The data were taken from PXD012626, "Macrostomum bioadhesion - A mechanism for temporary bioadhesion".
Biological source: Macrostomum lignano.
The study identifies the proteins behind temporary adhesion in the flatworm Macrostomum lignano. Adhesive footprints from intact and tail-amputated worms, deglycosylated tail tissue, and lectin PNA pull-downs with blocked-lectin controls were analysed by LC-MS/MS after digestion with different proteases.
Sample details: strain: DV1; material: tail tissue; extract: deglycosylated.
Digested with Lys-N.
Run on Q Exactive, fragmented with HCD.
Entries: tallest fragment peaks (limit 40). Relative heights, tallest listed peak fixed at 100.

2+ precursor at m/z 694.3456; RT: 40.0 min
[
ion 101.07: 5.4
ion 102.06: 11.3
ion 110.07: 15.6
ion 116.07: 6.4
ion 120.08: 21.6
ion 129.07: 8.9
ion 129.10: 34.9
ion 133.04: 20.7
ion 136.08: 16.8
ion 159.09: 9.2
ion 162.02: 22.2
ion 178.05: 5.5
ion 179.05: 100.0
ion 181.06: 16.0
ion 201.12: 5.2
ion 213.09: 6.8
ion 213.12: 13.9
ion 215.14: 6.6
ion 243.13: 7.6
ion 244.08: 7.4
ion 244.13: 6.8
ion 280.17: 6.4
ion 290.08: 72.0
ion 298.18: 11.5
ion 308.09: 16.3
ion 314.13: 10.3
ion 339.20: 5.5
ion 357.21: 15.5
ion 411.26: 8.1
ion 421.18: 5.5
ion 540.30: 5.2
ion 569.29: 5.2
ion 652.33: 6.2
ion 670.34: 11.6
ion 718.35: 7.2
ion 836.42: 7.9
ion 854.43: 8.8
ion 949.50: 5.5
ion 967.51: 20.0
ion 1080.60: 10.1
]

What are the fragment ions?
179.05 (y1), 308.09 (y2), 421.18 (y3), 718.35 (y6), 244.13 (b2), 357.21 (b3), 569.29 (b5), 670.34 (b6), 854.43 (b8), 967.51 (b9), 1080.60 (b10), 290.08 (y2-H2O), 339.20 (b3-H2O), 652.33 (b6-H2O), 836.42 (b8-H2O), 949.50 (b9-H2O), 201.12 (int(SL)), 213.09 (int(PD)), 215.14 (int(LE-CO)), 243.13 (int(LE)), 280.17 (int(PSL-H2O)), 298.18 (int(PSL)), 314.13 (int(PDT)), 411.26 (int(PSLL)), 540.30 (int(PSLLE)), 102.06 (Imm-E), 133.04 (Imm-C(cam))

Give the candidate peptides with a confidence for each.
KDLPDTPSLLEC[+57.0215]
Chance of being right: 99%

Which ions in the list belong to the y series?
y1, y2, y3 and y6.

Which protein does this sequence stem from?
Malic enzyme (A0A1I8I178), residues 390 to 401; number of other genes with the same peptide: 4.